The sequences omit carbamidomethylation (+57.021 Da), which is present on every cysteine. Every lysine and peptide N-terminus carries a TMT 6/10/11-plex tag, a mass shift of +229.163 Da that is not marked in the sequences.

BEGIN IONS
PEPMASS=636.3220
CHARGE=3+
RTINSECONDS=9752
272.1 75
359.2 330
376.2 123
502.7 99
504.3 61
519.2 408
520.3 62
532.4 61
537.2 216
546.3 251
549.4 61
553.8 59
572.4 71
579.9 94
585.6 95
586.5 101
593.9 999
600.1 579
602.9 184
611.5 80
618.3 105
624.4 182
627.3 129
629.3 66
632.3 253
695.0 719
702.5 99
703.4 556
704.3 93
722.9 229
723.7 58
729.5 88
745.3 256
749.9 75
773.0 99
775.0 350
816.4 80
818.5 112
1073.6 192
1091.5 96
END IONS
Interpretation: CELLSDGSLAICSPR
Estimated confidence: very high, 99%
Could also be: n/a
PTMs: only the fixed ones
Chemical formula: C76[13C]4H136N21[15N]O27S2
Theoretical neutral mass: 1905.9491 Da
Error: -2.6 ppm
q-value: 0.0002
From protein: Acylamino-acid-releasing enzyme (Apeh, P13676)
Position in protein: 292-306
Protein's organism: Rattus norvegicus
Observed mass: 1905.944 Da
Residues the ladder does not order: C1-L4, S5-G7, A10-C12, P14-R15
Marked peaks:
m/z 593.9: b9-H2O²⁺
m/z 695.0: y13²⁺ or b11²⁺
m/z 703.4: y6
m/z 519.2: y4 or b2
m/z 775.0: b12²⁺
m/z 359.2: y3
m/z 745.3: b4
m/z 632.3: y5 or b3
m/z 546.3: b8²⁺
m/z 537.2: b8-H2O²⁺
m/z 602.9: b9²⁺
m/z 818.5: b13²⁺
m/z 502.7: b7²⁺
m/z 1091.5: b8
m/z 704.3: y6 M+1
m/z 816.4: y7
m/z 272.1: y2

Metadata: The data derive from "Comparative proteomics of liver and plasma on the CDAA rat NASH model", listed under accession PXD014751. Sample species: Rattus norvegicus. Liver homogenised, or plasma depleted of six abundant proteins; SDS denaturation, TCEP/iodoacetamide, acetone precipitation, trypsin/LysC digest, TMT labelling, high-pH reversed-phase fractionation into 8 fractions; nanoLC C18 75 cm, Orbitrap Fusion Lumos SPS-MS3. Sample details: strain: Han Wistar (RjHan:WI); time: 12 weeks on diet; diet: CDAA and CSAA animals mixed in one TMT plex. Enzymatic digestion was performed using trypsin. The instrument was Orbitrap Fusion Lumos, and the fragmentation method was CID. Fragments were measured at unit resolution, so match them within 0.5 m/z.